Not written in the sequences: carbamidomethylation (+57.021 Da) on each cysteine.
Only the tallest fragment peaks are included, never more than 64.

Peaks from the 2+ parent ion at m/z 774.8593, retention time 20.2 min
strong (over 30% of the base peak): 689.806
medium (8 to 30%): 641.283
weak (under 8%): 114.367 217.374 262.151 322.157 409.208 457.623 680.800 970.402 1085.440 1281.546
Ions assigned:
262.151 → y(2)
970.402 → y(10)
1085.440 → y(11)
1281.546 → y(13)
641.283 → y(13)^2
689.806 → y(14)^2
680.800 → y(14)-H2O^2
409.208 → int PPVD
Sequence: VAPPVDGSSSSSSESR - probable, 90%
PTMs: none | Chemical formula: C61H101N19O28 | Share of listed intensity explained: 95% | Backbone bonds with an ion: 5 of 15 | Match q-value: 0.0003 | Protein's organism: Toxoplasma gondii | Precursor neutral mass: 1547.704 Da | Stretches of unproven order: V1-A2, P4-V5, G7-E14, S15-R16

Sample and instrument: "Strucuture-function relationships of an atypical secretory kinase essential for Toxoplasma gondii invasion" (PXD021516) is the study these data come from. Species sampled: Toxoplasma gondii GT1. enzyme=trypsin. Instrument = Q Exactive Plus.